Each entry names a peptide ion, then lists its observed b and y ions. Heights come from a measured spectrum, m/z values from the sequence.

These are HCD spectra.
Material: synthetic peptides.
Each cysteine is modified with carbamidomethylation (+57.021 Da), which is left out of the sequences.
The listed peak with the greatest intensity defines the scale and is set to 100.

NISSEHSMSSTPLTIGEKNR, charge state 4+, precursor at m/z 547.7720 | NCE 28
(175.119,4) = y1+
(228.134,12) = b2+
(302.164,2) = y5++
(343.201,2) = y9+++
(358.706,4) = y6++
(409.230,5) = y7++
(417.257,2) = y3+
(514.298,33) = y9++
(546.299,2) = y4+
(553.282,10) = y15+++
(564.822,5) = y10++
(596.297,4) = y16+++
(603.321,24) = y5+
(608.338,7) = y11++
(625.307,13) = y17+++
(651.854,12) = y12++
(654.318,100) = y18+++
(692.013,5) = y19+++
(716.405,10) = y6+
(717.375,8) = y13++
(760.891,10) = y14++
(817.453,13) = y7+
(930.537,2) = y8+
(1027.589,5) = y9+

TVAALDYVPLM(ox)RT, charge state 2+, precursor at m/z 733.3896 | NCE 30
(201.123,51) = b2+
(272.160,47) = b3+
(276.167,6) = y2+
(343.198,29) = b4+
(423.202,2) = y3+
(456.282,5) = b5+
(536.286,2) = y4+
(562.294,3) = y9++
(571.309,7) = b6+
(633.339,100) = y5+
(732.407,23) = y6+
(734.372,4) = b7+
(895.471,27) = y7+
(1010.498,44) = y8+
(1123.582,18) = y9+
(1194.619,11) = y10+
(1265.656,18) = y11+

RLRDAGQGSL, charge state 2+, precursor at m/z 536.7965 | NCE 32
(132.102,45) = y1+
(219.134,55) = y2+
(276.155,17) = y3+
(306.682,21) = b5++
(335.193,21) = b6++
(399.222,34) = b7++
(426.294,21) = b3+
(427.733,38) = b8++
(471.249,62) = b9++
(532.273,69) = y6+
(541.320,100) = b4+
(669.379,28) = b6+
(803.401,14) = y8+
(916.485,31) = y9+

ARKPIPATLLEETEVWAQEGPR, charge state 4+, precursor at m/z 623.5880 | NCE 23
(272.172,6) = y2+
(329.193,18) = y3+
(422.209,24) = y7++
(458.236,18) = y4+
(471.743,12) = y8++
(550.314,6) = b15+++
(586.294,35) = y5+
(595.866,6) = b11++
(612.340,12) = b16+++
(636.019,6) = b17+++
(657.331,47) = y6+
(660.388,18) = b12++
(710.912,18) = b13++
(773.078,6) = b21+++
(775.433,100) = b14++
(824.967,94) = b15++
(843.411,47) = y7+
(918.007,18) = b16++
(942.479,12) = y8+
(953.525,12) = b17++

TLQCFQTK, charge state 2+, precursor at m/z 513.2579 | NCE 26
(147.113,4) = y1+
(215.139,38) = b2+
(248.160,9) = y2+
(343.198,6) = b3+
(376.219,5) = y3+
(406.192,34) = y6++
(462.734,13) = y7++
(503.228,2) = b4+
(523.287,12) = y4+
(683.318,42) = y5+
(811.377,100) = y6+
(924.461,3) = y7+

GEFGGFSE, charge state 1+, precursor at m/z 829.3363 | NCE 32
(148.060,14) = y1+
(187.071,34) = b2+
(235.092,100) = y2+
(334.140,31) = b3+
(382.161,19) = y3+
(391.161,15) = b4+
(439.182,5) = y4+
(448.183,36) = b5+
(496.204,19) = y5+
(595.251,11) = b6+
(643.272,14) = y6+
(682.283,5) = b7+

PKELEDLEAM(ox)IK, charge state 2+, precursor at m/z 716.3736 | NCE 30
(147.113,21) = y1+
(226.155,100) = b2+
(260.197,21) = y2+
(355.198,62) = b3+
(407.232,14) = y3+
(468.282,26) = b4+
(478.269,32) = y4+
(513.261,7) = b9++
(586.779,8) = b10++
(597.324,21) = b5+
(607.312,17) = y5+
(643.321,2) = b11++
(667.847,72) = y11++
(712.351,17) = b6+
(720.396,31) = y6+
(825.435,11) = b7+
(835.423,37) = y7+
(954.478,12) = b8+
(964.466,48) = y8+
(1025.515,11) = b9+
(1077.550,58) = y9+
(1172.550,14) = b10+
(1206.592,92) = y10+
(1285.634,5) = b11+
(1334.687,6) = y11+

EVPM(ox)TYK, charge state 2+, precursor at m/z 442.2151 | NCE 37
(147.113,53) = y1+
(229.118,14) = b2+
(310.176,51) = y2+
(328.160,86) = y5++
(411.224,73) = y3+
(558.259,44) = y4+
(655.312,100) = y5+

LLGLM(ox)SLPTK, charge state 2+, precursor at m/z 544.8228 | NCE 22
(147.113,2) = y1+
(227.175,28) = b2+
(284.197,5) = b3+
(345.213,15) = y3+
(346.686,1) = y6++
(397.281,2) = b4+
(431.739,8) = y8++
(458.297,2) = y4+
(488.281,14) = y9++
(544.316,7) = b5+
(545.329,100) = y5+
(631.348,2) = b6+
(692.365,11) = y6+
(744.432,5) = b7+
(805.449,3) = y7+
(862.470,61) = y8+
(975.554,4) = y9+

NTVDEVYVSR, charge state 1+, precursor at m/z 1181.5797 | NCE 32
(175.119,23) = y1+
(216.098,8) = b2+
(262.151,7) = y2+
(315.166,6) = b3+
(361.219,7) = y3+
(430.193,7) = b4+
(524.283,10) = y4+
(559.236,23) = b5+
(623.351,30) = y5+
(658.304,15) = b6+
(752.394,100) = y6+
(821.368,8) = b7+
(867.421,4) = y7+
(966.489,5) = y8+
(1067.537,4) = y9+

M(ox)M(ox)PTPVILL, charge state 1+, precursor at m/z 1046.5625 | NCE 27
(295.078,38) = b2+
(358.270,3) = y3+
(392.131,2) = b3+
(493.179,89) = b4+
(554.391,59) = y5+
(590.231,3) = b5+
(689.300,70) = b6+
(752.492,85) = y7+
(802.384,100) = b7+
(899.527,2) = y8+
(915.468,70) = b8+

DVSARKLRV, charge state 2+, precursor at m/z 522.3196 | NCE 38
(118.086,2) = y1+
(215.103,22) = b2+
(274.187,4) = y2+
(302.135,5) = b3+
(336.237,2) = y5++
(371.756,2) = y6++
(387.271,5) = y3+
(415.272,100) = y7++
(463.780,23) = b8++
(464.806,71) = y8++
(515.366,14) = y4+
(529.273,5) = b5+
(657.368,8) = b6+
(770.452,11) = b7+

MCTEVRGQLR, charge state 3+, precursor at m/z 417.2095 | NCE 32
(175.119,11) = y1+
(288.203,1) = y2+
(292.078,3) = b2+
(315.196,2) = y5++
(364.730,30) = y6++
(429.251,7) = y7++
(473.283,8) = y4+
(479.775,54) = y8++
(559.790,100) = y9++